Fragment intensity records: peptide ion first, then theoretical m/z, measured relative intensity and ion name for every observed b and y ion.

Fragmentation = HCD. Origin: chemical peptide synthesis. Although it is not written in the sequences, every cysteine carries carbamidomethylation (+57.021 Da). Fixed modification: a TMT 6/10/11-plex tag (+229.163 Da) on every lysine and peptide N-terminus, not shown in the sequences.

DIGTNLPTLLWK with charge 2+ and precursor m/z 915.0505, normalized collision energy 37
345.197; 0.85 b1,
376.276; 0.65 y1,
458.281; 0.28 b2,
515.303; 0.21 b3,
562.355; 0.78 y2,
616.350; 0.20 b4,
675.439; 0.38 y3,
730.393; 1.00 b5,
788.523; 0.15 y4,
843.477; 0.76 b6,
889.571; 0.06 y5,
940.530; 0.04 b7,
986.624; 0.82 y6,
1041.578; 0.16 b8,
1099.708; 0.10 y7,
1154.662; 0.15 b9,
1213.751; 0.06 y8,
1267.746; 0.15 b10,
1314.798; 0.03 y9,
1371.820; 0.09 y10,
1453.825; 0.03 b11,
1484.904; 0.04 y11

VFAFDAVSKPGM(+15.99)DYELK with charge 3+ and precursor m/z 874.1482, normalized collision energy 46
329.239; 1.00 b1,
376.276; 0.56 y1,
476.307; 0.67 b2,
489.360; 0.38 y2,
547.344; 0.49 b3,
618.402; 0.13 y3,
694.413; 0.16 b4,
712.421; 0.06 b9^2,
781.466; 0.29 y4,
789.458; 0.02 b11^2,
809.440; 0.86 b5,
880.477; 0.35 b6,
896.493; 0.08 y5,
979.545; 0.19 b7,
1037.550; 0.02 y14^2,
1066.577; 0.06 b8

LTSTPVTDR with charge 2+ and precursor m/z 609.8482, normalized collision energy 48
175.119; 1.00 y1,
290.146; 0.08 y2,
343.254; 0.26 b1,
391.194; 0.05 y3,
444.302; 0.14 b2,
490.262; 0.01 y4,
531.334; 0.17 b3,
587.315; 0.07 y5,
632.382; 0.19 b4,
775.394; 0.02 y7,
876.442; 0.03 y8

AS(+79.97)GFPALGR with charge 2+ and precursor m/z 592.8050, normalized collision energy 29
175.119; 0.38 y1,
232.140; 0.20 y2,
301.207; 0.37 b1,
345.224; 0.09 y3,
416.262; 0.03 y4,
468.206; 0.35 b2,
513.314; 1.00 y5,
525.227; 0.04 b3,
660.383; 0.07 y6,
672.296; 0.59 b4,
717.404; 0.76 y7,
840.385; 0.12 b6,
884.403; 0.05 y8,
953.469; 0.09 b7,
1010.491; 0.07 b8

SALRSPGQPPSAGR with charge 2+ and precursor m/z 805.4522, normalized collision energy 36
175.119; 0.63 y1,
232.140; 0.10 y2,
303.178; 0.13 y3,
317.202; 0.22 b1,
388.239; 0.24 b2,
390.210; 0.05 y4,
487.262; 0.12 y5,
501.323; 0.23 b3,
513.798; 0.24 b8^2,
555.294; 0.04 y11^2,
562.325; 0.33 b9^2,
584.315; 0.93 y6,
610.851; 0.10 b10^2,
611.836; 0.12 y12^2,
647.355; 0.15 y13^2,
654.367; 0.20 b11^2,
657.424; 0.54 b4,
689.886; 0.27 b12^2,
718.396; 0.45 b13^2,
744.457; 0.23 b5,
769.395; 0.08 y8,
866.448; 0.95 y9,
898.531; 0.20 b7,
953.480; 0.87 y10,
1026.589; 1.00 b8,
1307.727; 0.07 b11,
1378.764; 0.07 b12,
1435.786; 0.51 b13